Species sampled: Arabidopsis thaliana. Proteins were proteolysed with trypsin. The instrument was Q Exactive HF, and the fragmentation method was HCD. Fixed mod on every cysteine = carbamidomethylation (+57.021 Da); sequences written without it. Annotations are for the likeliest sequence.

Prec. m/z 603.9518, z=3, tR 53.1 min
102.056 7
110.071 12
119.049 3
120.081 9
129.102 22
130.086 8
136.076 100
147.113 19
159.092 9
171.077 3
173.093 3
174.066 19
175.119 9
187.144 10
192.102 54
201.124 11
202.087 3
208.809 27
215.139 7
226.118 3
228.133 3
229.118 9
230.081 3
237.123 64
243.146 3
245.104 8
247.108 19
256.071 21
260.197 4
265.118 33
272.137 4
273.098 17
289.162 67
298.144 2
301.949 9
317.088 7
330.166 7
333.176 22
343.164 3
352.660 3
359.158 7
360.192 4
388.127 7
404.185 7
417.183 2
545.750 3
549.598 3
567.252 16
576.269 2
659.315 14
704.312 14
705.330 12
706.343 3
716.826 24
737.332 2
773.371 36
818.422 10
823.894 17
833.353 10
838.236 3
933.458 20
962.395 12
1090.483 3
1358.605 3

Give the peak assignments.
m/z 175.119: y1 +R
m/z 289.162: y2 +N
m/z 404.185: y3 +D
m/z 567.252: y4 +Y
m/z 704.312: y5 +H
m/z 352.660: y5++
m/z 833.353: y6 +E
m/z 417.183: y6++
m/z 962.395: y7 +E
m/z 1090.483: y8 +K
m/z 545.750: y8++
m/z 659.315: y10++ +LN
m/z 716.826: y11++ +D
m/z 773.371: y12++ +L
m/z 823.894: y13++ +T
m/z 549.598: y13+++
m/z 265.118: b2 +YT
m/z 272.137: y2-NH3
m/z 247.108: b2-H2O
m/z 360.192: b3-H2O
m/z 237.123: a2
m/z 187.144: internal TL-CO
m/z 201.124: internal LD-CO
m/z 215.139: internal TL
m/z 228.133: internal LN
m/z 229.118: internal LD
m/z 243.146: internal NK
m/z 330.166: internal TLD
m/z 343.164: internal DLN
m/z 102.056: immonium E
m/z 110.071: immonium H
m/z 136.076: immonium Y

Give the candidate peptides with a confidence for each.
YTLDLNKEEHYDNR
Probability: 99%